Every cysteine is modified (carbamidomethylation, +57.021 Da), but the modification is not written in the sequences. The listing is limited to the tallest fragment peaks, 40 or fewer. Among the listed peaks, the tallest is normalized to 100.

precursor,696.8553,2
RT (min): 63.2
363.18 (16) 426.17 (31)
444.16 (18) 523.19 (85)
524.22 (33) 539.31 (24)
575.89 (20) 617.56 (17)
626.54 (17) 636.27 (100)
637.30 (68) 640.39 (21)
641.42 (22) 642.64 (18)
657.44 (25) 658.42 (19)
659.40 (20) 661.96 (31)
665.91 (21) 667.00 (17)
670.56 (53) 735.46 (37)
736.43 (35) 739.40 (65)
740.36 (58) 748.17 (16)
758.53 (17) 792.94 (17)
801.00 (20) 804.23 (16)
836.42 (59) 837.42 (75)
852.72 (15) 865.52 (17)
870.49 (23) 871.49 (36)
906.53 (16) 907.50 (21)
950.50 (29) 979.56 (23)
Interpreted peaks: y3+ +SEK = 363.18, y4+ +C = 523.19, y5+ +L = 636.27, y6+ +V = 735.46, y7+ +T = 836.42, y10++ +NSL = 575.89, y11++ +T = 626.54, b4+ = 444.16, b8+ = 870.49, b4-H2O+ = 426.17, b5-H2O+ = 539.31, b6-H2O+ = 640.39, b7-H2O+ = 739.40, y4+ isotope = 524.22
Leading candidate: (fo)-ITNSLTVLCSEK
Conf.: leaning, 80%

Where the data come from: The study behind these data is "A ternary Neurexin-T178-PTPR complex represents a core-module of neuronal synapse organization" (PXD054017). The study covers Mus musculus and Rattus norvegicus. Sample details: material: brain membrane fraction; treatment: affinity purification with anti-GBRG2; method: Orbitrap Elite, CID top10. Cleavage enzyme: trypsin. The technique used to fragment the peptides was CID. Fragment tolerance: 0.5 m/z.